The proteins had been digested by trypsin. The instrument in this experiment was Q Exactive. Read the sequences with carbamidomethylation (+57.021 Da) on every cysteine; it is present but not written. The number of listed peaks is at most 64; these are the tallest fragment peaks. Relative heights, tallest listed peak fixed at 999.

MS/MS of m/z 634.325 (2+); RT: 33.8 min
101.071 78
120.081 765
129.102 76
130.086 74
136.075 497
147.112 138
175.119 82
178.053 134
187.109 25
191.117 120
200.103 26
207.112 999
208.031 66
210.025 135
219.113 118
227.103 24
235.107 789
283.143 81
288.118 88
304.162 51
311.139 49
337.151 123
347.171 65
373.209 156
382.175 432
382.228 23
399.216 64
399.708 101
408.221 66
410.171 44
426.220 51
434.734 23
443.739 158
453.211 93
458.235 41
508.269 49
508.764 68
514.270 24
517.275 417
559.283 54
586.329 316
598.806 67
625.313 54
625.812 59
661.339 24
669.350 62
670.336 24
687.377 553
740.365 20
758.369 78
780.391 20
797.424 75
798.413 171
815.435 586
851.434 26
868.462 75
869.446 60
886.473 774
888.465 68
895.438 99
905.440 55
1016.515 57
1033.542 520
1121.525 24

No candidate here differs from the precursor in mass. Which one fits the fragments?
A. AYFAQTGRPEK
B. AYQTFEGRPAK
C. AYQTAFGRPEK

Choose A, AYFAQTGRPEK. Looking at matched b and y ions, we get 16 for A, 6 for B and 9 for C.

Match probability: 99%
Assignments:
mz,ion
101.07,immonium Q
120.08,immonium F
129.10,y1-H2O
130.09,y1-NH3
136.08,immonium Y
147.11,y1
191.12,int FA-CO
200.10,int AQ
207.11,a2
219.11,int FA
227.10,int PE
235.11,b2
283.14,int YF-CO
311.14,int YF
347.17,int FAQ
373.21,y3
382.18,b3
399.22,y7-H2O(2+)
399.71,y7-NH3(2+)
408.22,y7(2+)
434.73,y8-H2O(2+)
443.74,y8(2+)
453.21,b4
508.27,y9-H2O(2+)
508.76,y9-NH3(2+)
517.28,y9(2+)
586.33,y5
598.81,y10(2+)
625.31,precursor-H2O(2+)
625.81,precursor-NH3(2+)
687.38,y6
797.42,y7-H2O
798.41,y7-NH3
815.44,y7
868.46,y8-H2O
869.45,y8-NH3
886.47,y8
895.44,b8
1016.52,y9-NH3
1033.54,y9
1121.53,b10